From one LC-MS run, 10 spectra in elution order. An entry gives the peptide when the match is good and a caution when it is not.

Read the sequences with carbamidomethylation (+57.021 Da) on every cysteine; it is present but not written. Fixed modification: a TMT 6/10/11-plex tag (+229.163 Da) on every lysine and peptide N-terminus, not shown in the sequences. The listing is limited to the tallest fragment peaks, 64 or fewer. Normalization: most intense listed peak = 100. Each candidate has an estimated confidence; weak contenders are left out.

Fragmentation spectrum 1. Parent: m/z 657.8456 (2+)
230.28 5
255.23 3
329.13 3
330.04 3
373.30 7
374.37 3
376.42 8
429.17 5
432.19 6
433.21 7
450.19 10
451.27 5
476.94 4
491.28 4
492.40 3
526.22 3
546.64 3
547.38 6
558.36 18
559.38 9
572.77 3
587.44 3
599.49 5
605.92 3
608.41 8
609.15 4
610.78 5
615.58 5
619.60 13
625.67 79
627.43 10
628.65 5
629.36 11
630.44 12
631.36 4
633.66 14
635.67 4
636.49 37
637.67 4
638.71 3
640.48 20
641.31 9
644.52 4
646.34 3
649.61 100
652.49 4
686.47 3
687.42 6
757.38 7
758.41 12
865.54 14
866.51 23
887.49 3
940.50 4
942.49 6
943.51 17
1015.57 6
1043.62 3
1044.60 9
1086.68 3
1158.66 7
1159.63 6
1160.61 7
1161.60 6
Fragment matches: 373.30 [y3+ +TPR]; 686.47 [y6+ +PSE]; 757.38 [y7+ +A]; 429.17 [b2+ +AQ]; 558.36 [b3+ +E]; 629.36 [b4+ +A]; 942.49 [b7+ +PSE]; 1043.62 [b8+ +T]; 255.23 [y2-NH3+]; 1015.57 [a8+]; 559.38 [b3+ M+1]
Rank 1: AQEAPSETPR
Match confidence: 0.98
Precursor mass error: -0.9 ppm; Cleavages seen: 5 of 9; From protein: Zinc finger protein 646 (ZNF646, O15015)

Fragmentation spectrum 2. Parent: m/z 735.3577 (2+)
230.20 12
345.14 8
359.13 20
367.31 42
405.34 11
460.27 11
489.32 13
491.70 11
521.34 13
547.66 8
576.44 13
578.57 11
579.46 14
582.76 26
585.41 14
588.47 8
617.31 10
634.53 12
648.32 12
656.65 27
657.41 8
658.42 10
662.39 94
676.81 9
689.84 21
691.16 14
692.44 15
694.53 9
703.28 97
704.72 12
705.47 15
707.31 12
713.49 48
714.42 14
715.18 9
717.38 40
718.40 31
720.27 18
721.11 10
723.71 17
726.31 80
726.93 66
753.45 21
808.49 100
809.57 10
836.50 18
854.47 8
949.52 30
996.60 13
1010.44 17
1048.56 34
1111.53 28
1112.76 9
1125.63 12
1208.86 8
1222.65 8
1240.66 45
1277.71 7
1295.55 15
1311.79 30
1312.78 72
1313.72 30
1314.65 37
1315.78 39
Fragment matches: 521.34 [y4+]; 634.53 [y5+ +L]; 808.49 [y7+ +SS]; 1010.44 [y9+ +SD]; 1111.53 [y10+ +T]; 359.13 [b1+ +E]; 460.27 [b2+ +T]; 662.39 [b4+ +SD]; 836.50 [b6+ +SS]; 949.52 [b7+ +L]; 1048.56 [b8+ +V]; 1295.55 [b10+ +CS]; 617.31 [y5-NH3+]; 1277.71 [b10-H2O+]; 726.31 [precursor-H2O++]; 809.57 [y7+ M+1]
Rank 1: ETSDSSLVCSR
Match confidence: 0.99
Precursor mass error: -1.5 ppm; Cleavages seen: 7 of 10; From protein: EGF domain-specific O-linked N-acetylglucosamine transferase (EOGT, Q5NDL2)

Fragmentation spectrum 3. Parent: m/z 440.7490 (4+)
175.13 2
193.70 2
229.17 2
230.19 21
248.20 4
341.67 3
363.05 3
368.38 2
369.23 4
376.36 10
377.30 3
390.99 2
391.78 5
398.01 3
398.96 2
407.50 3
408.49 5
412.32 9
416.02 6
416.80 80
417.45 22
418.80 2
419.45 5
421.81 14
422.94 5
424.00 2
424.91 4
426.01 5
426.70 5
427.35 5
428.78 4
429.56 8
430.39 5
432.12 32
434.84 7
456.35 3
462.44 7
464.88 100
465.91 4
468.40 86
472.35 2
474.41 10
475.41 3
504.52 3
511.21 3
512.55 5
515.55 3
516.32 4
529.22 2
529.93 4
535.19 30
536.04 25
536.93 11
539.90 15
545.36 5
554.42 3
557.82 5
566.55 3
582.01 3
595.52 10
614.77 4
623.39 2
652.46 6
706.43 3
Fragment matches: 376.36 [y1+ +K]; 416.80 [y4++ +WNR]; 474.41 [y5++ +D]; 539.90 [y6++ +M]; 554.42 [b3+ +RAP]; 464.88 [b6++ +QMD]; 377.30 [y1+ M+1]
Rank 1: RAPQMDWNRK
Match confidence: 0.99
Precursor mass error: -2.7 ppm; Cleavages seen: 5 of 9; From protein: Na(+)/H(+) exchange regulatory cofactor NHE-RF2 (NHERF2, Q15599)

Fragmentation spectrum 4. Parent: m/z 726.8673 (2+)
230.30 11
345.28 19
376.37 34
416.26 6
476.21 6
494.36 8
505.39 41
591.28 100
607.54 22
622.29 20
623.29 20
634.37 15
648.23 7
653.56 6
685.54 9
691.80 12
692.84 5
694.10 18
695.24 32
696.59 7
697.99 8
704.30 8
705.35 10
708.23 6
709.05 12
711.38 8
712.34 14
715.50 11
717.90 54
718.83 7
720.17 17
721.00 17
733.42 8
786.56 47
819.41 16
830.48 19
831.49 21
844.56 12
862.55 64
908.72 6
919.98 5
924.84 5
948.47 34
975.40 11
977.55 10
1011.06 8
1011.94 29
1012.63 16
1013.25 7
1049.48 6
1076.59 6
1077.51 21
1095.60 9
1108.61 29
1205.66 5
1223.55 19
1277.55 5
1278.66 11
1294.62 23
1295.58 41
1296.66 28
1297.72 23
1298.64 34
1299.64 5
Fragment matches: 376.37 [y1+ +K]; 505.39 [y2+ +E]; 634.37 [y3+ +E]; 733.42 [y4+ +V]; 862.55 [y5+ +E]; 977.55 [y6+ +D]; 1108.61 [y7+ +M]; 345.28 [b1+ +D]; 476.21 [b2+ +M]; 591.28 [b3+ +D]; 819.41 [b5+ +EV]; 948.47 [b6+ +E]; 1077.51 [b7+ +E]; 715.50 [y4-H2O+]; 844.56 [y5-H2O+]; 1049.48 [a7+]; 717.90 [precursor-H2O++]
Rank 1: DMDEVEEK
Match confidence: 0.99
Precursor mass error: -1.3 ppm; Cleavages seen: 7 of 7; From protein: Molybdopterin synthase catalytic subunit (MOCS2, O96007)

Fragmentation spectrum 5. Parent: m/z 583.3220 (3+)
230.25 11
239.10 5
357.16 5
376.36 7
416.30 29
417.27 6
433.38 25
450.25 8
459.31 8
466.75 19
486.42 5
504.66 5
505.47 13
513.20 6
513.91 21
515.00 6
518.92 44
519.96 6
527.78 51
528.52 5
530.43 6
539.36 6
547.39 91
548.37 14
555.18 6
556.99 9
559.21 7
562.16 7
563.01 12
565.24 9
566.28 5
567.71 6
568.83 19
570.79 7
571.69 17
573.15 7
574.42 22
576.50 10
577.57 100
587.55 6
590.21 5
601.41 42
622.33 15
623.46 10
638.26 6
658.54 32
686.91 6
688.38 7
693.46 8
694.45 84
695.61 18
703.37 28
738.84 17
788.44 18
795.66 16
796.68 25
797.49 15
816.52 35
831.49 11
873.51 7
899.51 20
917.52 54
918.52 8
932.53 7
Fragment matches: 376.36 [y1+ +K]; 433.38 [y2+ +G]; 547.39 [y3+ +N]; 694.45 [y4+ +F]; 831.49 [y5+ +H]; 932.53 [y6+ +T]; 466.75 [y6++]; 590.21 [b3+ +CEA]; 703.37 [b4+ +I]; 816.52 [b5+ +I]; 917.52 [b6+ +T]; 459.31 [b6++]; 527.78 [b7++ +H]; 601.41 [b8++ +F]; 658.54 [b9++ +N]; 686.91 [b10++ +G]; 530.43 [y3-NH3+]; 899.51 [b6-H2O+]; 450.25 [b6-H2O++]; 518.92 [b7-H2O++]; 416.30 [y5++ or y2-NH3+]; 577.57 [precursor-H2O+++]; 548.37 [y3+ M+1]; 695.61 [y4+ M+1]; 918.52 [b6+ M+1]
Rank 1: CEAIITHFNGK
Match confidence: 0.99
Precursor mass error: -2.9 ppm; Cleavages seen: 8 of 10; From protein: RNA-binding motif, single-stranded-interacting protein 2 (RBMS2, Q15434)

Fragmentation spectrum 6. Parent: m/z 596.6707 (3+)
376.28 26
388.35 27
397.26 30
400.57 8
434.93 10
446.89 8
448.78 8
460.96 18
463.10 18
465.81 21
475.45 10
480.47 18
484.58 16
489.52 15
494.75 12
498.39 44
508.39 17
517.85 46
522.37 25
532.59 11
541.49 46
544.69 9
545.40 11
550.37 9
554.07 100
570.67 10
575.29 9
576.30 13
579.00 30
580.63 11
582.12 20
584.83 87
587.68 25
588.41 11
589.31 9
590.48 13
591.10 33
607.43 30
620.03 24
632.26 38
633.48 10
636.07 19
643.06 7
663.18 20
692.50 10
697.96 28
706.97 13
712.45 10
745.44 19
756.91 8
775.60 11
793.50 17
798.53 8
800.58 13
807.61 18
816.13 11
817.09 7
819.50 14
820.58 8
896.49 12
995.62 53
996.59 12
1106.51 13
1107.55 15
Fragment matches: 632.26 [y5+]; 465.81 [b6++]; 636.07 [b9++ +LLN]; 692.50 [b10++ +L]; 807.61 [b12++ +TE]; 522.37 [y9++ or b7++]; 579.00 [b8++ or y10-H2O++]; 745.44 [y6+ or b4+]
Rank 1: RVEMANLLNLTER
Match confidence: 0.99
Precursor mass error: -1.3 ppm; Cleavages seen: 5 of 12

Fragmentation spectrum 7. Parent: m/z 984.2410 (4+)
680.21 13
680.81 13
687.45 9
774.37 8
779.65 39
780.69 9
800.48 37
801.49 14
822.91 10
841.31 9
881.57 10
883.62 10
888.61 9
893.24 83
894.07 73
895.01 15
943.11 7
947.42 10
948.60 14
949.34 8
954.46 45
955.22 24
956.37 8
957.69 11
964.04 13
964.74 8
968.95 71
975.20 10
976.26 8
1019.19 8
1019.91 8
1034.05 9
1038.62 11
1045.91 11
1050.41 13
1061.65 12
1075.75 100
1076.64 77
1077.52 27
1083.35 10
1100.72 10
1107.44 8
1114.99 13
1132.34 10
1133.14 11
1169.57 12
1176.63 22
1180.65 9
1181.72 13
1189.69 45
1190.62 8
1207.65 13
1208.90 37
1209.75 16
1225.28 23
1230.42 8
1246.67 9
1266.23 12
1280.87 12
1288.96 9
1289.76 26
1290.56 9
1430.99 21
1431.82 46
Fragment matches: 881.57 [y5+]; 1075.75 [y16++]; 1132.34 [y17++ +L]; 1288.96 [y20++ +QAN]; 774.37 [b6+]; 779.65 [b13++]; 893.24 [b15++ +NL]
Rank 1: SAGTVELDDQIQANLPDEQVLSEEEIDENFK
Match confidence: 0.60

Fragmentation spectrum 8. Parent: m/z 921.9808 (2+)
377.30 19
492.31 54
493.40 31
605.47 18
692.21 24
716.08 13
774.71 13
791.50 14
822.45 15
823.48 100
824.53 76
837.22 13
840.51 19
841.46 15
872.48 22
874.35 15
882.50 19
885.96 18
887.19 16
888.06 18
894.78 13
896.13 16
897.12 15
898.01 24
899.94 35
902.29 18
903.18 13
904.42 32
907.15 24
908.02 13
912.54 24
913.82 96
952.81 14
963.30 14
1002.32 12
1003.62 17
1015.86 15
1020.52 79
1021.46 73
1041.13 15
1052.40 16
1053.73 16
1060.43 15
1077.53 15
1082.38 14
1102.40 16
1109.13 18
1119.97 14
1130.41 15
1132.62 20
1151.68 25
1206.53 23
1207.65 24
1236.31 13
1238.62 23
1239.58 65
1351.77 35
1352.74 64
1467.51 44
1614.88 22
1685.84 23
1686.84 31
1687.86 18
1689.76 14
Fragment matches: 823.48 [y6+]; 1052.40 [y8+ +ND]; 1151.68 [y9+ +V]; 1238.62 [y10+ +S]; 1351.77 [y11+ +I]; 377.30 [b1+ +F]; 492.31 [b2+ +D]; 605.47 [b3+ +I]; 791.50 [b5+ +SV]; 1020.52 [b7+ +ND]; 1206.53 [b9+ +SV]; 913.82 [precursor-NH3++]
Rank 1: FDISVNDSVWYLR
Match confidence: 0.99
Precursor mass error: -2.4 ppm; Cleavages seen: 7 of 12; From protein: Ceramide transfer protein (CERT1, Q9Y5P4)

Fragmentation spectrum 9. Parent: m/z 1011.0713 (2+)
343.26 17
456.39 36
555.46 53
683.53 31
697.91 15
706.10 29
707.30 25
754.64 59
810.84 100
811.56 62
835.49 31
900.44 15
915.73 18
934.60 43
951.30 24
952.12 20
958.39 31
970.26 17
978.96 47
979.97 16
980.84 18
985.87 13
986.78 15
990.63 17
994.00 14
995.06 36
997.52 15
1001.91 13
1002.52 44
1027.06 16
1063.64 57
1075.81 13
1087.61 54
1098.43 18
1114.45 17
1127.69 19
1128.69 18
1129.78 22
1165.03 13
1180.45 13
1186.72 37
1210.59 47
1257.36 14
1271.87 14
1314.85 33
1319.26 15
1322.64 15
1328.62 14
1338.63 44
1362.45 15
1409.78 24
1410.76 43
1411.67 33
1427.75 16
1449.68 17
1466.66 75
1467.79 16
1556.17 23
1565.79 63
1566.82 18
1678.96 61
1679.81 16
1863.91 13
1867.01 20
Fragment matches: 835.49 [y6+]; 934.60 [y7+ +V]; 1063.64 [y8+ +E]; 1210.59 [y9+ +F]; 1338.63 [y10+ +Q]; 1466.66 [y11+ +Q]; 1565.79 [y12+ +V]; 1678.96 [y13+ +L]; 343.26 [b1+ +I]; 456.39 [b2+ +L]; 555.46 [b3+ +V]; 683.53 [b4+ +Q]; 811.56 [b5+ +Q]; 958.39 [b6+ +F]; 1087.61 [b7+ +E]; 1186.72 [b8+ +V]; 1314.85 [b9+ +Q]; 1427.75 [b10+ +L]; 1556.17 [b11+ +Q]; 1449.68 [y11-NH3+]; 1409.78 [b10-H2O+]; 1002.52 [precursor-H2O++]; 1467.79 [y11+ M+1]; 1566.82 [y12+ M+1]; 1679.81 [y13+ M+1]
Rank 1: ILVQQFEVQLQQYR
Match confidence: 0.99
Precursor mass error: -1.4 ppm; Cleavages seen: 11 of 13; From protein: Nucleoporin p58/p45 (NUP58, Q9BVL2)

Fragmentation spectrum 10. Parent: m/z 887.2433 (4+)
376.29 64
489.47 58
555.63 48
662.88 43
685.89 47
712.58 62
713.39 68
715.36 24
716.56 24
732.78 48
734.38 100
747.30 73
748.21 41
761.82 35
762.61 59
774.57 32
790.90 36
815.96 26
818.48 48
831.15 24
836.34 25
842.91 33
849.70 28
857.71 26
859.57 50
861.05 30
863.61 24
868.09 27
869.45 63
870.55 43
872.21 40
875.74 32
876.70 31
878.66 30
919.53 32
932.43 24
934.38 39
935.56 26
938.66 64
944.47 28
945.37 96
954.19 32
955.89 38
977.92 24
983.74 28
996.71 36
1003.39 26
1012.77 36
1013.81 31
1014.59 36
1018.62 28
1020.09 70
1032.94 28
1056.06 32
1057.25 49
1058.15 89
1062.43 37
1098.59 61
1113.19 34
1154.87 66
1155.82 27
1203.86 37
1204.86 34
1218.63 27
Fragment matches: 376.29 [y1+ +K]; 489.47 [y2+ +I]; 734.38 [y4+ +NM]; 955.89 [y15++]; 1012.77 [y16++ +L]; 1062.43 [y17++ +V]; 818.48 [b14++]; 919.53 [b16++ +DS]; 1056.06 [b19++ +SQG]; 1218.63 [y20++ or y8-NH3+]
Rank 1: LDLLAQAGVDVVVLDSSQGNSIFQINMIK
Match confidence: 0.90
Precursor mass error: -3.9 ppm; Cleavages seen: 8 of 28; From protein: Inosine-5'-monophosphate dehydrogenase 2 (IMPDH2, P12268)

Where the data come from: The specimen is from Homo sapiens. Enzyme used for proteolysis: trypsin. The instrument in this experiment was Orbitrap Fusion Lumos; ions were fragmented by CID. Fragments were measured at unit resolution, so match them within 0.5 m/z.